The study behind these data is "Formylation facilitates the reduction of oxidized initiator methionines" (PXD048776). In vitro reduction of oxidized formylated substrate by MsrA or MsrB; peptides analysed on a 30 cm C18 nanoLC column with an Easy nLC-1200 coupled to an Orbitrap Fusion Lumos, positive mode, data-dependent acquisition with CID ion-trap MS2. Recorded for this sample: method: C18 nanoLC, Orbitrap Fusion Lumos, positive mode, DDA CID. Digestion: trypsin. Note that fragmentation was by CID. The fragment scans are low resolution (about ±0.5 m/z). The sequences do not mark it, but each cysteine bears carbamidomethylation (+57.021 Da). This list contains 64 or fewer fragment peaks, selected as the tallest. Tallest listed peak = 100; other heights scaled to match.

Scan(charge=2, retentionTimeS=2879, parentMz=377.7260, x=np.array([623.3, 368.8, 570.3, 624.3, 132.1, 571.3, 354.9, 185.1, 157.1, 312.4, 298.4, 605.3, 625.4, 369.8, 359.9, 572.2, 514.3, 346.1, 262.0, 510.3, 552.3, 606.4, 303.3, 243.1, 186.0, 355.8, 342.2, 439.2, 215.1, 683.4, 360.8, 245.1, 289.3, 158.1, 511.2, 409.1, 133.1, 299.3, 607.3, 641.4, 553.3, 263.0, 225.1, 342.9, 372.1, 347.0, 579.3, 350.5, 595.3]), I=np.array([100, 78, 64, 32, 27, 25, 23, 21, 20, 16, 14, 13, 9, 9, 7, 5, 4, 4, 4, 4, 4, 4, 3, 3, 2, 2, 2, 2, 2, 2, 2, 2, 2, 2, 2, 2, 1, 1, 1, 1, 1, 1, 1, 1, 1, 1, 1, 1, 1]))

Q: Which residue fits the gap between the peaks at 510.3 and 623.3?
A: A gap of 113.0 fits leucine or isoleucine (L/I), residue mass 113.1.

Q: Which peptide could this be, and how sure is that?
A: ALSHTLL
Match confidence: high

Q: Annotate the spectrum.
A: [(132.1, "y1"), (346.1, "y3"), (570.3, "y5"), (342.2, "y6²⁺"), (185.1, "b2"), (510.3, "b5"), (623.3, "b6"), (312.4, "b6²⁺"), (552.3, "y5-H2O"), (605.3, "b6-H2O"), (157.1, "a2"), (368.8, "precursor-H2O²⁺"), (511.2, "b5+i"), (553.3, "y5-H2O+i"), (571.3, "y5+i"), (606.4, "b6-H2O+i"), (624.3, "b6+i")]

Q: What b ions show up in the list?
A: b2, b5 and b6.